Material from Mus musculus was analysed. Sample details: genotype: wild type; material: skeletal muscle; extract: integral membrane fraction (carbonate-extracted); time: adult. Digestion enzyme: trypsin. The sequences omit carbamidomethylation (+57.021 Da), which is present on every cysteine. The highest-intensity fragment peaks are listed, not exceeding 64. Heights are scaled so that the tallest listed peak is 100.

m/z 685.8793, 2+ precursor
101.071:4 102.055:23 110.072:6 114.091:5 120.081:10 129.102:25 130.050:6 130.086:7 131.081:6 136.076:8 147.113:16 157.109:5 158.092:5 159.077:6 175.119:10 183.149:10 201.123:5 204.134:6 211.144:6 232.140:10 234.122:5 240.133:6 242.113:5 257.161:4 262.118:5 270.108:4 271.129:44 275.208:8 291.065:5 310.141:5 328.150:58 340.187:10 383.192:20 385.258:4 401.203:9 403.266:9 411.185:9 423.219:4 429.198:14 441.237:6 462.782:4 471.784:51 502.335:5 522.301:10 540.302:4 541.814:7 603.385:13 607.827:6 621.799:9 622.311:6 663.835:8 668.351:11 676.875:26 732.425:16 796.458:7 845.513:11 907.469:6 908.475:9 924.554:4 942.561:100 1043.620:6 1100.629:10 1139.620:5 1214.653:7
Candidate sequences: {"(+27.99)-IEGTPLETVQKK": "90%"}
PTMs: formylation on the N-terminus
Monoisotopic mass: 1369.7453 Da
Error: -0.9 ppm
Explained intensity: 73%
Source protein: NADH dehydrogenase [ubiquinone] 1 beta subcomplex subunit 3 (Ndufb3, Q9CQZ6)
Protein positions: 30-41
Species: Mus musculus
Measured neutral mass: 1369.744 Da
Order not fixed by the main ion series: I1-E2
Assigned peaks: imm(Q) 101.07; imm(E) 102.06; a1 114.09; y1-H2O 129.10; y1-NH3 130.09; int(GT-CO) 131.08; y1 147.11; int(GT) 159.08; int(PL-CO) 183.15; int(TV) 201.12; int(PL) 211.14; int(QK) 257.16; b2 271.13; y2 275.21; b3-H2O 310.14; b3 328.15; int(PLE) 340.19; y3-H2O 385.26; a4 401.20; y3 403.27; b4-H2O 411.19; b4 429.20; int(TPLE) 441.24; y8-H2O²⁺ 462.78; y8²⁺ 471.78; y4 502.34; int(PLETV) 540.30; y10-H2O²⁺ 541.81; y5 603.39; precursor-H2O²⁺ 676.88; y6 732.43; y7 845.51; y8-H2O 924.55; y8 942.56; y10 1100.63